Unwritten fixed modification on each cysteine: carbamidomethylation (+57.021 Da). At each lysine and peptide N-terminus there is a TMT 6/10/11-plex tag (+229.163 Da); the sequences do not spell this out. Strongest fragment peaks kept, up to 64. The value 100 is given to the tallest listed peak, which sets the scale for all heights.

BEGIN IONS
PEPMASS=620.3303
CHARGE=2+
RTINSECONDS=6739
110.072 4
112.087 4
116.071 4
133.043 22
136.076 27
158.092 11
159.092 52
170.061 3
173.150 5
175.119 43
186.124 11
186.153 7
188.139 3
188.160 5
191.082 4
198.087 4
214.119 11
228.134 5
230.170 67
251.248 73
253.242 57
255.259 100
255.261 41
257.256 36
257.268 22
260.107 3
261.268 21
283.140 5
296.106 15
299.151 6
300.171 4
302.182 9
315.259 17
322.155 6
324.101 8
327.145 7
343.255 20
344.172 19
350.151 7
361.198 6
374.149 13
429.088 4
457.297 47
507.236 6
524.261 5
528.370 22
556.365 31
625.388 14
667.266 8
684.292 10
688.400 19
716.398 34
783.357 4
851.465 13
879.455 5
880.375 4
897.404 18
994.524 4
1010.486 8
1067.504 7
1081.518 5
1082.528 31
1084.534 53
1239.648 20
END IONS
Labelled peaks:
R-NH3 immonium 112.087
C(cam) immonium 133.043
Y immonium 136.076
y1-NH3 158.092
W immonium 159.092
y1 175.119
whole tag 230.170
a1 315.259
b1 343.255
y2-NH3 344.172
y2 361.198
internal-NVC 374.149
b2 457.297
y3-NH3 507.236
y3 524.261
a3 528.370
b3 556.365
y4-NH3 667.266
y4 684.292
a4 688.400
b4 716.398
y5 783.357
a5 851.465
b5 879.455
y6-NH3 880.375
y6 897.404
prec 1239.648
Sequences that fit:
1. INVCYWR: confident, 99%
PTMs: only the fixed ones | Cleavages seen: 6 of 6 | Protein match: Peroxisomal sarcosine oxidase (A0A3Q2CPC8) | Location: 223-229 | Measured neutral mass: 1238.646 Da

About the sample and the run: The biological material was derived from Cyprinodon variegatus. Recorded for this sample: run type: fraction series; material: liver; sex: male; TMT mix: 5 ethinyl estradiol 100 ng/L pools and 5 solvent control (DMSO) pools; time: 7 days exposure. Proteins were digested with trypsin. Data were collected on LTQ Orbitrap Elite.